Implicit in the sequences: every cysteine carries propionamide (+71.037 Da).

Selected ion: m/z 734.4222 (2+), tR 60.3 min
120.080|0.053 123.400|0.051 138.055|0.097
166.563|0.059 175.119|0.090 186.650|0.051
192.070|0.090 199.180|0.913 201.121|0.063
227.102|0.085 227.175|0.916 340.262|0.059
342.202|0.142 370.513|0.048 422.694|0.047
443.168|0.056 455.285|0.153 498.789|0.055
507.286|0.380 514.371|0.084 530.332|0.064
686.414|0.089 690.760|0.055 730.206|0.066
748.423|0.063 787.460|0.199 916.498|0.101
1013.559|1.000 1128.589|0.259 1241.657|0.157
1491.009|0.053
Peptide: LLLDPETGDLLLR [50%]; alternatively LILDPETGDLLLR [50%]
Mass alone cannot separate the I and L versions.
Peak assignments under the best match:
175.119 → y1
514.371 → y4
686.414 → y6
787.460 → y7
916.498 → y8
1013.559 → y9
507.286 → y9++
1128.589 → y10
1241.657 → y11
227.175 → b2
340.262 → b3
455.285 → b4
199.180 → a2
227.102 → int(PE)
342.202 → int(LLD)

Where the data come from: Sample source (organism): Mus musculus. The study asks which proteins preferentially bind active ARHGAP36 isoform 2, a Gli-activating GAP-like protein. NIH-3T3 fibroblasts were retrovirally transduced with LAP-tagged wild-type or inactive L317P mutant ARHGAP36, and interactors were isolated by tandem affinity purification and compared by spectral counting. The sample: strain: NIH-3T3; material: fibroblast cells; treatment: retroviral transduction of ARHGAP36-LAP; time: 24 hours after transduction; medium: DMEM with 10% calf serum; extract: LAP tandem affinity purification (anti-GFP and S-protein beads), on-bead digest. Protease for the digest: trypsin.